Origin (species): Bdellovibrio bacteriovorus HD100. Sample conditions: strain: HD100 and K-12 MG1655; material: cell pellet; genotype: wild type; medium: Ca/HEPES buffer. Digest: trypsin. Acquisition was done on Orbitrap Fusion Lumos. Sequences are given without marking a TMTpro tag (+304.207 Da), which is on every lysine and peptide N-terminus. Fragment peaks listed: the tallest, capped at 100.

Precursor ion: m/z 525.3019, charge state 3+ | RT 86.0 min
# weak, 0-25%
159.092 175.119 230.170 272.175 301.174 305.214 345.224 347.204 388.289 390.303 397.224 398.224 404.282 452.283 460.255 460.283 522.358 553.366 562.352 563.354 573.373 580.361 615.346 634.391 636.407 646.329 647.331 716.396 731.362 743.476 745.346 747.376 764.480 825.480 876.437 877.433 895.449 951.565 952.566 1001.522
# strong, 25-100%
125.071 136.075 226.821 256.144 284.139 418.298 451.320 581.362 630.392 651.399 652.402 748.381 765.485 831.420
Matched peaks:
mz,ion
175.12,y1
347.20,y3
460.28,y4
573.37,y5
630.39,y6
743.48,y7
452.28,b1
615.35,b2
716.40,b3
831.42,b4
1001.52,b6
136.08,immonium Y
305.21,intact tag
Candidate: FYTDLGLLTAR - 0.99
Backbone bonds with an ion: 9 of 10
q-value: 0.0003
Protein: Polyphosphate kinase (ppk, Q6MP55)
Location: 491-501
Taxon: Bdellovibrio bacteriovorus
Neutral mass: 1572.884 Da
Stretches of unproven order: T9-A10